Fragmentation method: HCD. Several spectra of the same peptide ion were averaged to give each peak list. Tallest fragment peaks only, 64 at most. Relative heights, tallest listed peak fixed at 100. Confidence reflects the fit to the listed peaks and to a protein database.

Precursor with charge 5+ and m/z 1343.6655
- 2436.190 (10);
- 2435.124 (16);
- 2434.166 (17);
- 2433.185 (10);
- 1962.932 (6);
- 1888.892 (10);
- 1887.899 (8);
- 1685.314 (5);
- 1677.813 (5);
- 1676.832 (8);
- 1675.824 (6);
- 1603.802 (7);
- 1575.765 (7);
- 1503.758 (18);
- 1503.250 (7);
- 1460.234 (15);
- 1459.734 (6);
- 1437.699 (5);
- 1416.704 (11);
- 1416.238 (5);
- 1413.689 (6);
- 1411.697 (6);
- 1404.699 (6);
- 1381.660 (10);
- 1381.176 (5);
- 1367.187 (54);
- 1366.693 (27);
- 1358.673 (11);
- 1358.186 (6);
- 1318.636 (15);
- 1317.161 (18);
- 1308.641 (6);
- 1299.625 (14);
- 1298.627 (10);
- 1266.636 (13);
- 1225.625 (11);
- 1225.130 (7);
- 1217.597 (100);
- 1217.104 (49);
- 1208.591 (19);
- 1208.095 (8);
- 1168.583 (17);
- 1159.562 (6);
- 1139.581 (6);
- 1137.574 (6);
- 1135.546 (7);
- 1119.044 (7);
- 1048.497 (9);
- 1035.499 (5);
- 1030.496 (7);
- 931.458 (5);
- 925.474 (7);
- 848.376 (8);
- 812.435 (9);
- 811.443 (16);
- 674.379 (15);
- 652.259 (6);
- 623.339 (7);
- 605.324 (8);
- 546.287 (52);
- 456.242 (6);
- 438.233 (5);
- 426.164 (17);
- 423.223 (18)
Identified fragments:
ion	m/z
internal PEPV	423.22
b3	426.16
y5	546.29
internal PEPVTV	623.34
b5	652.26
y6	674.38
y7	811.44
y7 isotope	812.44
b7	848.38
y8	925.47
b9-H2O	1030.50
b9	1048.50
b10	1135.55
y10	1139.58
y22-H2O++	1208.59
y22++	1217.60
y11	1299.63
y24-H2O++	1308.64
y25-H2O++	1358.19
y25-NH3++	1358.67
y25++	1367.19
y26++	1416.70
y27++	1460.23
y28++	1503.76
y13	1575.77
y30++	1603.80
y14	1676.83
y14 isotope	1677.81
y31++	1685.31
y16-H2O	1887.90
y16-NH3	1888.89
y17	1962.93
y22	2434.17
Proposed peptides:
1. DYFPEPVTVSWNSGALTSGVHTFPAVLQSSGLYSLSSVVTVPSSSLGTQTYIC[Carbamidomethyl]N[Deamidated]VNHKPSNTK (55%)
2. DYFPEPVTVSWNSGALTSGVHTFPAVLQSSGLYSLSSVVTVPSSSLGTQTYIC[Carbamidomethyl]NVN[Deamidated]HKPSNTK (10%)
3. DYFPEPVTVSWN[Deamidated]SGALTSGVHTFPAVLQSSGLYSLSSVVTVPSSSLGTQTYIC[Carbamidomethyl]NVNHKPSNTK (10%)
4. DYFPEPVTVSWNSGALTSGVHTFPAVLQSSGLYSLSSVVTVPSSSLGTQ[Deamidated]TYIC[Carbamidomethyl]NVNHKPSNTK (5%)
5. anything else (20%)
The doubt is over which residue is modified.